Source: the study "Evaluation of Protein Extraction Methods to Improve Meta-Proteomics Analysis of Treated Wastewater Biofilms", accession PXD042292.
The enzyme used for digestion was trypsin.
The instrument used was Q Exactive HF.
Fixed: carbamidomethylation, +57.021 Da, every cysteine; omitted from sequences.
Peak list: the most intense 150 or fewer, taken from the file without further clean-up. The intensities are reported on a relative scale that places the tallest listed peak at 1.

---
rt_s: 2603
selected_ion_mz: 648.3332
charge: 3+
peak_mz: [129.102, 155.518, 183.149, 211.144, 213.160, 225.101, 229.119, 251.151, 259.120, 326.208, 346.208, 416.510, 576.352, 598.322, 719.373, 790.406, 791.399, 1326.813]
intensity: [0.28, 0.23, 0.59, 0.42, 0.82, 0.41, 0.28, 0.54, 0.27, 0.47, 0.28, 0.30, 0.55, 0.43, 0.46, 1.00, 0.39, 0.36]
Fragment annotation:
y4: 346.21
y8: 719.37
y9 +A: 790.41
b2 +ID: 229.12
b6: 598.32
y1-H2O: 129.10
Proposed sequence: IDAQGLGSSNPIASNATAAGK (confidence 90%)
Modifications: none
Formula: C80H135N25O31
Bonds covered: 5 of 20
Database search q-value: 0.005
Species: Acinetobacter junii
Stretches of unproven order: I1-D2, A3-L6, G7-I12, S14-T17, A18-K21